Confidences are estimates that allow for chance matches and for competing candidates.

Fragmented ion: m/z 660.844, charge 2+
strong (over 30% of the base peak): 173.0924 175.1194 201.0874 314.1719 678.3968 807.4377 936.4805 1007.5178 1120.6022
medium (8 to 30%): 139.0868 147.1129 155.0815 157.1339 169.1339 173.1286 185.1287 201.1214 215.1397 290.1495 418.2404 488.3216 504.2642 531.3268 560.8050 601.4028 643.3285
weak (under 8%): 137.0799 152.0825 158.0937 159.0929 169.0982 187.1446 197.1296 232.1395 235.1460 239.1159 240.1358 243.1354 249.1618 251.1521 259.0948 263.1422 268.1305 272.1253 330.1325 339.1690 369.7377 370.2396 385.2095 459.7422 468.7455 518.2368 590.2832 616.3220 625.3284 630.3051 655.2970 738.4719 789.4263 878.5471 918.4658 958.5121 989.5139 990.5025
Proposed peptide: AELAEEFLKDR (firm)
Monoisotopic mass: 1319.6721 Da
Matched intensity: 74%
Bonds covered: 10 of 10
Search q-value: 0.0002
Protein's organism: Bombyx mori
Measured neutral mass: 1319.673 Da
Residues the ladder does not order: none
Peak assignments: b2 (201.0874); y8 (1007.5178); y7 (936.4805); y1 (175.1194); a2 (173.0924); y6 (807.4377); b3 (314.1719); y9 (1120.6022); y5 (678.3968); y9^2+ (560.8050); internal LA (185.1287); y8^2+ (504.2642); y4 (531.3268); internal LA-28 (157.1339); y3 (418.2404); internal EL-28 (215.1397); y2 (290.1495); b4 (385.2095); y7-18 (918.4658); y7^2+ (468.7455); internal AEE (330.1325); y10-18^2+ (616.3220); y7-18^2+ (459.7422); y10^2+ (625.3284); y1-17 (158.0937); y6-18 (789.4263); y8-18 (989.5139); internal EL (243.1354); internal EE (259.0948)

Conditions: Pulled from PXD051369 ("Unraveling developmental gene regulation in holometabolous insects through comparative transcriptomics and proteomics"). This one is from Bombyx mori. Experimental condition: material: whole animal; time: egg, freshly laid (white); stage: egg. Digestion enzyme: trypsin. Spectra were acquired by HCD fragmentation; the instrument was Orbitrap Exploris 480.